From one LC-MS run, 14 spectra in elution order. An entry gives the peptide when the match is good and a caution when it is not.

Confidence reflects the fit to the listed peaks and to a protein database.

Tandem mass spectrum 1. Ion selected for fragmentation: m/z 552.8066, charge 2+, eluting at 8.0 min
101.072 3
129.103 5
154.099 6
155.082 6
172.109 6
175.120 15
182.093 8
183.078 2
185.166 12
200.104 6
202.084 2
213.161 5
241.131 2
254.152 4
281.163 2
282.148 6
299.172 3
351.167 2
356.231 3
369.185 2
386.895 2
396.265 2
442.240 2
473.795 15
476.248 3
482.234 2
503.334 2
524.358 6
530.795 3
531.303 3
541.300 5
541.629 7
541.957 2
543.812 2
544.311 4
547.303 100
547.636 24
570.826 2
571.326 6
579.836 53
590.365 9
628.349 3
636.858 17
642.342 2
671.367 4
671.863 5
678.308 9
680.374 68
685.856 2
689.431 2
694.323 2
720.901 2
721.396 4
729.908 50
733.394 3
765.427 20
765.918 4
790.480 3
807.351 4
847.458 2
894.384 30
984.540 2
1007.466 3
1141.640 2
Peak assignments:
175.120,y1+
847.458,y7+
241.131,b2-NH3+
Top hit: TRLTETVER (high, 90%)
Explained intensity: 3%
Protein: Selenocysteine-specific elongation factor (DEACI_0437, A0A8S0W1S3)
Stretches of unproven order: T1-R2, L3-E8
Probable second peptide in the scan: QAVSNPDRTVSSIKR [z=3] - b2+ 200.104, b3+ 299.172, y4+ 503.334, y5+ 590.365, y6+ 689.431, y7+ 790.480

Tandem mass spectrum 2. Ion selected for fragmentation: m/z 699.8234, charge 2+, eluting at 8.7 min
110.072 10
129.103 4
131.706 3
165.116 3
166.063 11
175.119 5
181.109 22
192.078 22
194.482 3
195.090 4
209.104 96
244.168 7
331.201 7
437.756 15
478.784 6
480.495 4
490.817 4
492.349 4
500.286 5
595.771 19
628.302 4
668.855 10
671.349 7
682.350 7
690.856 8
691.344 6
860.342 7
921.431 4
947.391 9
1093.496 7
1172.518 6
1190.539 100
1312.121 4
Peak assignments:
244.168,y2+
331.201,y3+
921.431,y8+
1093.496,y10+
1190.539,y11+
595.771,y11++
209.104,b2+
129.103,y1-H2O+
1172.518,y11-H2O+
181.109,a2+
110.072,immonium H
Top hit: AHPGDFDQAESPK (high, 90%)
Explained intensity: 65%
Protein: CoB--CoM heterodisulfide reductase subunit B 1 (DEACI_0471, A0A8S0WE42)
Stretches of unproven order: A1-H2, G4-D5, F6-E10, P12-K13

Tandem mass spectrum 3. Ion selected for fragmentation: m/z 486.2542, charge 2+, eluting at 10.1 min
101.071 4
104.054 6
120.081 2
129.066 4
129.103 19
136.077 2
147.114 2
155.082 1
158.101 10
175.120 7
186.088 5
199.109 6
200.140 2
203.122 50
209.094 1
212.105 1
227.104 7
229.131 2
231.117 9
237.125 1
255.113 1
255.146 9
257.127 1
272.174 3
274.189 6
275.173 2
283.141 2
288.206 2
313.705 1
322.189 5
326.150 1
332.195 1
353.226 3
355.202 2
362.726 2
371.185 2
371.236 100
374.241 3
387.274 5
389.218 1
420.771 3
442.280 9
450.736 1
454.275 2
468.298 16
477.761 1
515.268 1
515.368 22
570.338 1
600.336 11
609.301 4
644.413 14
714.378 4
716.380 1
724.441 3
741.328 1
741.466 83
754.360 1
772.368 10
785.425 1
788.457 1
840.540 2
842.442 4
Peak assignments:
175.120,y1+
322.189,y2+
609.301,y5+
772.368,y6+
450.736,y7++
200.140,b2+
754.360,y6-H2O+
120.081,immonium F
136.077,immonium Y
Top hit: AKYTADFR (high, 90%)
Explained intensity: 7%
Protein: Aldehyde oxidase and xanthine dehydrogenase, a/b hammerhead domain protein (DEACI_0301, A0A8S0W9Z3)
Stretches of unproven order: T4-D6
Probable second peptide in the scan: MVPEKVLR [z=2] - b2+ 231.117, y2+ 288.206, y3+ 387.274, y4+ 515.368, y5+ 644.413, y6+ 741.466

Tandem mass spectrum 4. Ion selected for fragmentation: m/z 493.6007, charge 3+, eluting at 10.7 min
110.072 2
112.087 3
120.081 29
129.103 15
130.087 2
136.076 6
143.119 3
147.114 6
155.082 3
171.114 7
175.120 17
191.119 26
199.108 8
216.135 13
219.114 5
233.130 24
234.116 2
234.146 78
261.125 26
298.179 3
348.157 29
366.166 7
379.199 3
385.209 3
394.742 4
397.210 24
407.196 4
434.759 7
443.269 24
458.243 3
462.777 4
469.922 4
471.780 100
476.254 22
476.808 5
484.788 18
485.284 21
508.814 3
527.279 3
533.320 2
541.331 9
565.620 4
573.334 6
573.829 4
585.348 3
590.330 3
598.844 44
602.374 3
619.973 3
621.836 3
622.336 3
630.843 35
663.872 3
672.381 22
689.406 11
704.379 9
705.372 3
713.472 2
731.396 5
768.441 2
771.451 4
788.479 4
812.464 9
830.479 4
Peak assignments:
175.120,y1+
713.472,y6+
508.814,y8++
573.334,y9++
630.843,y10++
704.379,y11++
469.922,y11+++
219.114,b2+
476.808,y8-CH4SO++
541.331,y9-CH4SO++
598.844,y10-CH4SO++
621.836,y10-H2O++
622.336,y10-NH3++
672.381,y11-CH4SO++
191.119,a2+
112.087,immonium R-NH3
120.081,immonium F
Top hit: AFDEM[+15.9949]RPVKITR (very high, 99%)
Explained intensity: 30%
Protein: Ribonuclease PH (rph, A0A8S0W1L2)
Stretches of unproven order: M5-R6, P7-T11

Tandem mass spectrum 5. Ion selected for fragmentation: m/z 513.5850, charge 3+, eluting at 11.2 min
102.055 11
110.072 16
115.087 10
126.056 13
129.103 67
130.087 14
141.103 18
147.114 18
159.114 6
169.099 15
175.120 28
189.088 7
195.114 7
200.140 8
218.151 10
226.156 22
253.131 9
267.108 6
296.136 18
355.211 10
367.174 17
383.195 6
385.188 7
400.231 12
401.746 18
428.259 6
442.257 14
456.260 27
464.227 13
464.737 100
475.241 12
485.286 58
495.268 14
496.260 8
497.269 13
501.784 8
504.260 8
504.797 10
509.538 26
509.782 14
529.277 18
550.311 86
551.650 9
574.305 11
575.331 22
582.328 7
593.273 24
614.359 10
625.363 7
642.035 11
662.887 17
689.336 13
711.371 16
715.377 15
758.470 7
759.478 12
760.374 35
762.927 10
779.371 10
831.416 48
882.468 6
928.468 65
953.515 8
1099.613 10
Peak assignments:
175.120,y1+
464.227,y4+
593.273,y5+
779.371,y7+
689.336,b6+
760.374,b7+
400.231,y4-CH4SO+
529.277,y5-CH4SO+
715.377,y7-CH4SO+
882.468,b9-CH4SO+
928.468,b9-H2O+
464.737,b9-H2O++
102.055,immonium E
Top hit: M[+15.9949]KDLNAASVEAAM[+15.9949]R (high, 90%)
Explained intensity: 30%
Protein: Large ribosomal subunit protein uL11 (rplK, A0A8S0W6S9)
Stretches of unproven order: M1-A6, S8-V9, A11-M13

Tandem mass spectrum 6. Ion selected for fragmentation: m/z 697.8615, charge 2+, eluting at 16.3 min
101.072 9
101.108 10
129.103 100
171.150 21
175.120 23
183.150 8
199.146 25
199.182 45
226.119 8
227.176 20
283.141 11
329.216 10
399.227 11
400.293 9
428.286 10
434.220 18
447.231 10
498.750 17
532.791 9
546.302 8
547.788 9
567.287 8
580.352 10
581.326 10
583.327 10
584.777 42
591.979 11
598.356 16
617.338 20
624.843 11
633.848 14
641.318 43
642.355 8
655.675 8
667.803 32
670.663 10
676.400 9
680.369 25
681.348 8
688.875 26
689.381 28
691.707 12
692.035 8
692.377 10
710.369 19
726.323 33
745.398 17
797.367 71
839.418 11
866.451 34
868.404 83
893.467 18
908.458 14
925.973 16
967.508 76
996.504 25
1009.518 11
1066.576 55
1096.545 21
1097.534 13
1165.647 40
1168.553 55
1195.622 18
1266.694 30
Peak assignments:
175.120,y1+
434.220,y4+
726.323,y6+
797.367,y7+
868.404,y8+
996.504,y9+
498.750,y9++
1168.553,y11+
584.777,y11++
641.318,y12++
227.176,b2+
399.227,b4+
598.356,b6+
580.352,b6-H2O+
581.326,b6-NH3+
199.182,a2+
101.108,immonium K
Top hit: LLGDKAAYEGMAR (very high, 99%)
Explained intensity: 37%
Protein: UDP-N-acetylglucosamine 2-epimerase (non-hydrolyzing) (DEACI_0363, A0A8S0XAE5)
Stretches of unproven order: G3-D4, Y8-E9, G10-A12
Probable second peptide in the scan: KTVVTGVEMFRK [z=2] - b4+ 428.286, y5+ 710.369, y8+ 967.508, y9+ 1066.576, y10+ 1165.647, y11+ 1266.694

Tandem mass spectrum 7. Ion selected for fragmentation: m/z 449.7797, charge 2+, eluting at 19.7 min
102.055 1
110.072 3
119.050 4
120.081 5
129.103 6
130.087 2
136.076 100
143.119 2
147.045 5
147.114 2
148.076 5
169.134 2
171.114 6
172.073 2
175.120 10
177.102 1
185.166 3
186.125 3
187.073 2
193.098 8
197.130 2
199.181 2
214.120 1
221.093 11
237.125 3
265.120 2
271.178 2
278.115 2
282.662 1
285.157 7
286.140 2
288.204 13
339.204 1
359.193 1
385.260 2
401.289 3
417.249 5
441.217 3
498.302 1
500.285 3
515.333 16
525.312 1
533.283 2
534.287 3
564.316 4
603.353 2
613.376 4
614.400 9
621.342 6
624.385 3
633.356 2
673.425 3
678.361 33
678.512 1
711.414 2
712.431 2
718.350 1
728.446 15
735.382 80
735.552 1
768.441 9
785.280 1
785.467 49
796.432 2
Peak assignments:
175.120,y1+
288.204,y2+
401.289,y3+
515.333,y4+
614.400,y5+
728.446,y6+
785.467,y7+
171.114,b2+
285.157,b3+
271.178,y2-NH3+
498.302,y4-NH3+
711.414,y6-NH3+
768.441,y7-NH3+
143.119,a2+
Top hit: IGNVNLLR (very high, 99%)
Explained intensity: 29%
Protein: Pyruvoyl-dependent arginine decarboxylase AaxB (DEACI_0577, A0A8S0W1U7)
Stretches of unproven order: none
Probable second peptide in the scan: YGGGFEIR [z=2] - b2+ 221.093, b3+ 278.115, y3+ 417.249, y4+ 564.316, y5+ 621.342, y6+ 678.361, y7+ 735.382

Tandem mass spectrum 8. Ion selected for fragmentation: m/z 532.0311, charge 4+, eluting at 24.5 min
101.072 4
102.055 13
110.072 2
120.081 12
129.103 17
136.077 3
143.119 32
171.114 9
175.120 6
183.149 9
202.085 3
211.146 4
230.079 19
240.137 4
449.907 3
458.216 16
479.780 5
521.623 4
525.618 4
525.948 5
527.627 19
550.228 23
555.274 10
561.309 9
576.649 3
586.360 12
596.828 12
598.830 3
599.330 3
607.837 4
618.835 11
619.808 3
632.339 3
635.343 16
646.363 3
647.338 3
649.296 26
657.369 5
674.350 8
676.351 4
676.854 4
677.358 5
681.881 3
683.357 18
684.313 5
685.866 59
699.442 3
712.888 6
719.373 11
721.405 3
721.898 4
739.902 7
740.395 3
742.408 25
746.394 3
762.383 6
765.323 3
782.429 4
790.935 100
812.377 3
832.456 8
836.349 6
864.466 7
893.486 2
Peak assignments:
586.360,y6+
699.442,y7+
607.837,y11++
657.369,y12++
721.405,y13++
458.216,b3+
555.274,b4+
684.313,b5+
812.377,b6+
129.103,y1-H2O+
598.830,y11-H2O++
599.330,y11-NH3++
712.888,y13-NH3++
101.072,immonium Q
102.055,immonium E
Top hit: RWDPEQVEEEKIPALGTK (high, 90%)
Explained intensity: 17%
Protein: Polyamine aminopropyltransferase (speE, A0A8S0W6K7)
Stretches of unproven order: R1-D3, E8-K11, P13-K18
Probable second peptide in the scan: RYDDVLEFEKLSAEERK [z=4] - b4+ 550.228, y5+ 632.339, b5+ 649.296, y6+ 719.373, b6+ 762.383, y7+ 832.456

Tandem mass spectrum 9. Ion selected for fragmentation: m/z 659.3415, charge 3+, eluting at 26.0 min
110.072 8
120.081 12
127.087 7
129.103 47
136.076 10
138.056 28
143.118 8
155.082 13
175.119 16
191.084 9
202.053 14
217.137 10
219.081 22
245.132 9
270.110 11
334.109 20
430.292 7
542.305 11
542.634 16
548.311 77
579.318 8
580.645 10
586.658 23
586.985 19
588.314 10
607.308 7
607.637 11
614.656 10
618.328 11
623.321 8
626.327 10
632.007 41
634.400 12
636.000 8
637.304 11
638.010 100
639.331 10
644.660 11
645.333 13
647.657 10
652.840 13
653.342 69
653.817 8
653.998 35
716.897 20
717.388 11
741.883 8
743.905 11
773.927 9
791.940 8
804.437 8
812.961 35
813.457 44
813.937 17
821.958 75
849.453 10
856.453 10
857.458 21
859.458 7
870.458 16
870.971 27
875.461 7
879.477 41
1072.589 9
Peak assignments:
175.119,y1+
430.292,y3+
588.314,y9++
652.840,y10++
716.897,y11++
821.958,y13++
548.311,y13+++
879.477,y14++
219.081,b2+
334.109,b3+
579.318,y9-H2O++
812.961,y13-H2O++
813.457,y13-NH3++
870.458,y14-H2O++
870.971,y14-NH3++
155.082,b2-CH4SO+
270.110,b3-CH4SO+
191.084,a2+
638.010,p-CH4SO+++
653.342,p-H2O+++
Top hit: AM[+15.9949]DPLKELMERTDRVR (high, 90%)
Explained intensity: 52%
Protein: Peptidase M29 aminopeptidase II (DEACI_1959, A0A8S0W925)
Stretches of unproven order: A1-M2, P4-L5, L8-D13, R14-V15

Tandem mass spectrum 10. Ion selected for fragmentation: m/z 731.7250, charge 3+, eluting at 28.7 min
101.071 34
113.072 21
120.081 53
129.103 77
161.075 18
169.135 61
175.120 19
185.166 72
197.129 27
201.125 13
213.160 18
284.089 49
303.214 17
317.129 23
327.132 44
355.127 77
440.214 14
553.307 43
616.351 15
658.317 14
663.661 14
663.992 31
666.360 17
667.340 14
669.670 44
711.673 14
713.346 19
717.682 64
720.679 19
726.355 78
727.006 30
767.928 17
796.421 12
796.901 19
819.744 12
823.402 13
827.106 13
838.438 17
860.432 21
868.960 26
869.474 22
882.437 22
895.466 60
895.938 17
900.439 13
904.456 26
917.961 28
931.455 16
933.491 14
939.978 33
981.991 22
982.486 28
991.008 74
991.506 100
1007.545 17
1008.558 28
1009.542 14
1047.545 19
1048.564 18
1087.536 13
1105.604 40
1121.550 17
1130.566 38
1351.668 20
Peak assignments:
1007.545,y8+
767.928,y13++
868.960,y15++
933.491,y16++
991.008,y17++
1047.545,y18++
213.160,b2+
129.103,y1-H2O+
201.125,y2-NH3+
616.351,y10-H2O++
981.991,y17-H2O++
982.486,y17-NH3++
185.166,a2+
991.506,y17++ iso1
Top hit: VIDESDALTNKLYDEIRAK (high, 90%)
Explained intensity: 27%
Protein: Universal stress protein UspA-like protein (DEACI_0472, A0A8S0VVN4)
Stretches of unproven order: S5-D6, A7-K11, L12-K19

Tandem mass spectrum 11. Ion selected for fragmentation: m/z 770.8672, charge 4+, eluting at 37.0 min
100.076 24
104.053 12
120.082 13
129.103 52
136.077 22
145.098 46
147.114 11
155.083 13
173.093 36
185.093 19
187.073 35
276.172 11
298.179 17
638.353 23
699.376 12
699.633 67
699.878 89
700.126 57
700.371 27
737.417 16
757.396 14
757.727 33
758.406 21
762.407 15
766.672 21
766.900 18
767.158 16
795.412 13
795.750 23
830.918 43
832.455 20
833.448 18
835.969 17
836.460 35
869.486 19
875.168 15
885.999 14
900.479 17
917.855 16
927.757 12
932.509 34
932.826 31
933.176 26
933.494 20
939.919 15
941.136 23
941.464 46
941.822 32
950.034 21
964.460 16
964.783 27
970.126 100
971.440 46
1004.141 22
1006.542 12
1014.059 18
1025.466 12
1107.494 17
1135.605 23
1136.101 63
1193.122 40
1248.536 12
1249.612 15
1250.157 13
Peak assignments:
147.114,y1+
638.353,y5+
737.417,y6+
766.900,y12++
830.918,y13++
970.126,y25+++
173.093,b2+
1025.466,b19++
129.103,y1-H2O+
155.083,b2-H2O+
145.098,a2+
104.053,immonium M
120.082,immonium F
136.077,immonium Y
Top hit: ATSGNNRLGGDDFDQRVMDYMVSEFKK (low, 60%)

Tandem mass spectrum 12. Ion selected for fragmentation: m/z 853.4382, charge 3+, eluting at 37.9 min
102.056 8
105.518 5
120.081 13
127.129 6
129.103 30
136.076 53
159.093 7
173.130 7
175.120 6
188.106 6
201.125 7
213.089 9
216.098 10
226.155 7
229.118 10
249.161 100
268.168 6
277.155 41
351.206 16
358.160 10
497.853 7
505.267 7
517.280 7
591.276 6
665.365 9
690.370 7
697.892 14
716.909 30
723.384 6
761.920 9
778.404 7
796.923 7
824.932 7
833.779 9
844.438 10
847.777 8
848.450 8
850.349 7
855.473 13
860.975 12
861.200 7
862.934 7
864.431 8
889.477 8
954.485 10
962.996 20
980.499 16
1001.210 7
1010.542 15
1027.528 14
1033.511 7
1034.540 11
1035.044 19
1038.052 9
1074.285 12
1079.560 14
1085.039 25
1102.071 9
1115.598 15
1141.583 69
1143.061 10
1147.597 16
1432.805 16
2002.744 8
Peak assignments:
351.206,y3+
665.365,y6+
980.499,y8+
1079.560,y9+
1432.805,y12+
716.909,y12++
824.932,y14++
889.477,y15++
962.996,y16++
1027.528,y17++
1085.039,y18++
1141.583,y19++
277.155,b2+
505.267,b4+
129.103,y1-H2O+
954.485,y16-NH3++
249.161,a2+
847.777,p-NH3+++
201.125,int LD-CO
213.089,int DP
226.155,int PK
229.118,int LD
102.056,immonium E
120.081,immonium F
136.076,immonium Y
159.093,immonium W
Top hit: YILDEFETDPKKVWESNIFGK (very high, 99%)
Explained intensity: 62%
Protein: Stage IV sporulation protein A (DEACI_2607, A0A8S0Y3G1)
Stretches of unproven order: Y1-I2, T8-D9, P10-K12, W14-E15, S16-I18, F19-K21

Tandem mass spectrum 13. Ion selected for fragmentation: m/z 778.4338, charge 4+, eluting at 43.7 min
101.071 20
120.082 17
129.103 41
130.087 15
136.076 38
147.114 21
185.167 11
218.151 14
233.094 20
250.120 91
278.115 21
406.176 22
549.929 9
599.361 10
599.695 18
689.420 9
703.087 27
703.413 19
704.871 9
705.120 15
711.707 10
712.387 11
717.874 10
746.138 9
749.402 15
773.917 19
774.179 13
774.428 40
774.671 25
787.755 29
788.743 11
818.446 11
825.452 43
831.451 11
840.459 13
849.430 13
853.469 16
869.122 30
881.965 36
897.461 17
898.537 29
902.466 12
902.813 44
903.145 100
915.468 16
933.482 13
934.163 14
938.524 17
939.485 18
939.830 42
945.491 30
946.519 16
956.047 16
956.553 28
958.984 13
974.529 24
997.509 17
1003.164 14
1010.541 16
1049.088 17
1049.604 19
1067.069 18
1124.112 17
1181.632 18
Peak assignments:
147.114,y1+
689.420,y7+
818.446,y8+
898.537,y17++
599.361,y17+++
956.047,y18++
1049.088,y20++
129.103,y1-H2O+
130.087,y1-NH3+
101.071,a1+
773.917,p-H2O++++
774.179,p-NH3++++
599.695,y17+++ iso1
774.428,p-NH3++++ iso1
956.553,y18++ iso1
Top hit: QAEVEKETVSVDPADLRAIIKEVALATSK (low, 60%)

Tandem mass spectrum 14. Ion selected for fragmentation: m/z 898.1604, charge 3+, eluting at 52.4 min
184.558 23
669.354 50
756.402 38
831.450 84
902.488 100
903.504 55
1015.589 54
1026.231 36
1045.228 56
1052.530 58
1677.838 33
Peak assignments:
831.450,y8+
902.488,y9+
1015.589,y10+
669.354,b7+
756.402,b8+
1052.530,b11+
Top hit: QALAEGVSPQAIINDGLIAGMNVVGVR (low, 60%)

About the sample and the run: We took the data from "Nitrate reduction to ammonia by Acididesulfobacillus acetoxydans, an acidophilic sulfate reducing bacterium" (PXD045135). Sample from Acididesulfobacillus acetoxydans. Conditions of this sample: strain: DSM 29876; material: cells; medium: anoxic basal medium with glycerol and yeast extract; time: mid-exponential phase; treatment: sulfate as electron acceptor (20 mM sulfate). Peptides were produced with trypsin as the protease. Instrument and fragmentation method: Orbitrap Exploris 480, HCD.